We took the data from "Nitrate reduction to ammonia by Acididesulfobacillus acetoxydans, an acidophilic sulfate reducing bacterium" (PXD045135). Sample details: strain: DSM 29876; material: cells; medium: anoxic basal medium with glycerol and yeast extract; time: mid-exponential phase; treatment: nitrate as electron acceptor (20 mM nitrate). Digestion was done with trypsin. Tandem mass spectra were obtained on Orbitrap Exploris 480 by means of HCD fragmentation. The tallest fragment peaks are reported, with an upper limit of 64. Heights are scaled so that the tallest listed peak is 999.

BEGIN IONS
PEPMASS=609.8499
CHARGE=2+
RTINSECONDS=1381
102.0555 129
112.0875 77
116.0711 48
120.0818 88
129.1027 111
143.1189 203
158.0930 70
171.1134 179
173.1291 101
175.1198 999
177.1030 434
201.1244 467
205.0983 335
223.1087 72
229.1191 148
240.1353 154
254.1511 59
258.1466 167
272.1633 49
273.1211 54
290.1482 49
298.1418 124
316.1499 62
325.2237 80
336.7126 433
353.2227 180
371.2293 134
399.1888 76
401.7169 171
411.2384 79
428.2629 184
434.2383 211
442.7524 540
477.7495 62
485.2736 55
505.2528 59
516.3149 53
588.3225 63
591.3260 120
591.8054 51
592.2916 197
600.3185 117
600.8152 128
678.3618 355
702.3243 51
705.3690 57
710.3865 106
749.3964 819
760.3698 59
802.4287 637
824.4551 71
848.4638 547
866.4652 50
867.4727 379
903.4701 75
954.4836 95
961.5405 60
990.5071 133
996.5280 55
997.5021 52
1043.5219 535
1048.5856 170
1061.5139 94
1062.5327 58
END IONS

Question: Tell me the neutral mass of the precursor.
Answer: (m/z − 1.00728) × 2 = 1217.685 Da.

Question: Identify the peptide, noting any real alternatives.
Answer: AVSLVASYPGVR
Confidence: firm, 99%

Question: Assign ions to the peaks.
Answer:
| m/z | ion |
|---|---|
| 175.1198 | y1 |
| 749.3964 | y7 |
| 848.4638 | y8 |
| 678.3618 | y6 |
| 143.1189 | a2 |
| 428.2629 | y4 |
| 353.2227 | b4-H2O |
| 171.1134 | b2 |
| 1048.5856 | y10 |
| 258.1466 | b3 |
| 240.1353 | b3-H2O |
| 371.2293 | b4 |
| 591.3260 | y5 |
| 411.2384 | y4-NH3 |
| 112.0875 | Imm-R-NH3 |
| 158.0930 | y1-NH3 |
| 961.5405 | y9 |
| 254.1511 | internal PGV |
Apparently also in the isolation window: DLSTPLSAQMR, 2+, precursor 609.82. Ions: b2 229.1191, b3 316.1499, y4 505.2528, y5 592.2916, y6 705.3690, y7 802.4287, y8 903.4701, y9 990.5071